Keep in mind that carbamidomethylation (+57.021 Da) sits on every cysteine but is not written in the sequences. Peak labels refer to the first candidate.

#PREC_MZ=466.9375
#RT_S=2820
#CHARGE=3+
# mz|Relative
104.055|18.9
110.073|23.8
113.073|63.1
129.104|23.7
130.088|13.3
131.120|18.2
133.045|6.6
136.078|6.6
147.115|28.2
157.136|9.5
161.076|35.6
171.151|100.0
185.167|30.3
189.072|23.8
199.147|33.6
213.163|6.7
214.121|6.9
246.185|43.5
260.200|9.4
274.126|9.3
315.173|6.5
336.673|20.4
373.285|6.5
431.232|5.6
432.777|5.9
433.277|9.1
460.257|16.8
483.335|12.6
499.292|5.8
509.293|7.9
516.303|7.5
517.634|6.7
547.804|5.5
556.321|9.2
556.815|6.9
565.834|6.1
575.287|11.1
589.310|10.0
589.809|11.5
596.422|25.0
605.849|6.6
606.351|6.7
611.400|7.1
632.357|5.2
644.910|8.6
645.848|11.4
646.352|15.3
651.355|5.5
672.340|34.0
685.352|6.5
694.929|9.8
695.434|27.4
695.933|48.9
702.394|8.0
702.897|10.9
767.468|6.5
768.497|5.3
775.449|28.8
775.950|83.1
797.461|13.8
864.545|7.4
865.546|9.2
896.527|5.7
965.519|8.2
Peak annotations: y(4) at 460.257; y(5) at 575.287; y(6) at 672.340; y(6) 2+ at 336.673; b(5) at 483.335; b(6) at 596.422; immonium M at 104.055
Hits:
1. KGLALIMPDTSPR - high
Modified residues: none
Mass error: +14.7 ppm
Share of listed intensity explained: 13%
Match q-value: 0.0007
Precursor neutral mass: 1397.791 Da
Residues the ladder does not order: K1-L5, T10-R13

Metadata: Sample conditions: material: bacterial cells; medium: meat simulation medium; time: exponential growth phase. Proteolytic enzyme: trypsin. Mass spectrometer: Q Exactive HF-X. Fragmentation method: HCD.